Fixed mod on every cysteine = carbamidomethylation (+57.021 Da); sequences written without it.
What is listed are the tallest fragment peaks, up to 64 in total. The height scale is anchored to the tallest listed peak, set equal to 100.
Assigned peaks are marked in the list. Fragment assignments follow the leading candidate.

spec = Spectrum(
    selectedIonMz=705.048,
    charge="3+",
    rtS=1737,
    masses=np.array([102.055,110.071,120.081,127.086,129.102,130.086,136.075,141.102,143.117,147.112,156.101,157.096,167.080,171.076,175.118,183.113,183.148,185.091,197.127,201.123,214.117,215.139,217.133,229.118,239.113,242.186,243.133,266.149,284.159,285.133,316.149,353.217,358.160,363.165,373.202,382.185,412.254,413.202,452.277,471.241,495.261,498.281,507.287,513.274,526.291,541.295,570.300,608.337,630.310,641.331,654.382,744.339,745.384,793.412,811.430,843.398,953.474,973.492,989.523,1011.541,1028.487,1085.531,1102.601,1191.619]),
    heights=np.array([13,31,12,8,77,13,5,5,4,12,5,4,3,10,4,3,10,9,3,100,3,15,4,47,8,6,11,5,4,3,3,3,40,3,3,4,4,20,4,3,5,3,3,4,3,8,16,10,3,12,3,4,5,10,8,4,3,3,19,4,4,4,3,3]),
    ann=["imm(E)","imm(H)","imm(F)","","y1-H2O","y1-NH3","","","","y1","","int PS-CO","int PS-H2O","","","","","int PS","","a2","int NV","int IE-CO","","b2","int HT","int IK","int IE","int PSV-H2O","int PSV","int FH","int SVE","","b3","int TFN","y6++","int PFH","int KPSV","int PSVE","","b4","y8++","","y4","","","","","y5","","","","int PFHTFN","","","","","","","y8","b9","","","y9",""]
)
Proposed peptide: DIEIKPSVELPFHTFNVK
Conf.: very high
Modified residues: none
Calculated monoisotopic mass: 2112.1255 Da
Intensity explained: 76%
Bonds covered: 9 of 17
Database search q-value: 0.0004
Protein match: Titin (TTN, Q8WZ42)
Taxon: Homo sapiens
Observed mass: 2112.122 Da
Order taken from the database: D1-I2, K5-E9, P11-F12, F15-V17

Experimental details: The specimen is from Homo sapiens. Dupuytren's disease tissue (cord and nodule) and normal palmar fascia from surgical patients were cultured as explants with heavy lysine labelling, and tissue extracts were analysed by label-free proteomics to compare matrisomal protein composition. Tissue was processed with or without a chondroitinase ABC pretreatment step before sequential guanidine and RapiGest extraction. Digestion: trypsin. The peptides were measured on Q Exactive.